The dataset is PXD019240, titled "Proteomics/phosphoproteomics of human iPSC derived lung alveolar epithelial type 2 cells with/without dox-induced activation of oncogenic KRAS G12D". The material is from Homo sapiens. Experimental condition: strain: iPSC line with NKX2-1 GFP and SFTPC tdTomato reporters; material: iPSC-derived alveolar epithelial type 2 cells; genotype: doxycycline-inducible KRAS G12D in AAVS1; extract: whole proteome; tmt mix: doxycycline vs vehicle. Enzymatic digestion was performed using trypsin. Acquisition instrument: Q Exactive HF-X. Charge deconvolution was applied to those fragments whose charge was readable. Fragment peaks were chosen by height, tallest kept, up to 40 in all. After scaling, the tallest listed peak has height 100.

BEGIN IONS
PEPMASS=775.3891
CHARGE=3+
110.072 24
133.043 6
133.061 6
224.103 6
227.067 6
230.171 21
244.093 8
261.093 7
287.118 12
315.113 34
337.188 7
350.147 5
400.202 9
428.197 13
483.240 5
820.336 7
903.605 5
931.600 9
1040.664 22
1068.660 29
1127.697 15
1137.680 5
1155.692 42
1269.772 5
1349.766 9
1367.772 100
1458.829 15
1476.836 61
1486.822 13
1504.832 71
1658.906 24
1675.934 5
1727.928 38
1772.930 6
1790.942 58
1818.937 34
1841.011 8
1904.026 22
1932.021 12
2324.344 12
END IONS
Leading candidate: [TMT6plex]-LK[TMT6plex]GSSHSPDHPGC[Carbamidomethyl]LMEN - confident, 99%
Modified residues: a TMT 6/10/11-plex tag on the N-terminus, a TMT 6/10/11-plex tag on K2 and carbamidomethylation on C13
Molecular formula: C92[13C]8H160N26[15N]2O31S2
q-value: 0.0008
From protein: Snurportin-1 (SNUPN, O95149)
Protein's organism: Homo sapiens
Observed mass: 2323.145 Da
Peak annotations: 133.061 y1, 820.336 y7, 931.600 b5, 1068.660 b6, 1155.692 b7, 1367.772 b9, 1504.832 b10, 1658.906 b12, 1818.937 b13, 1932.021 b14, 244.093 y2-H2O, 1137.680 b7-H2O, 1349.766 b9-H2O, 1486.822 b10-H2O, 903.605 a5, 1040.664 a6, 1127.697 a7, 1476.836 a10, 1790.942 a13, 1904.026 a14, 261.093 internal ME, 315.113 internal PGC[Carbamidomethyl], 350.147 internal PDH, 428.197 internal PGC[Carbamidomethyl]L, 110.072 imm H, 133.043 imm C(cam), 230.171 cleaved tag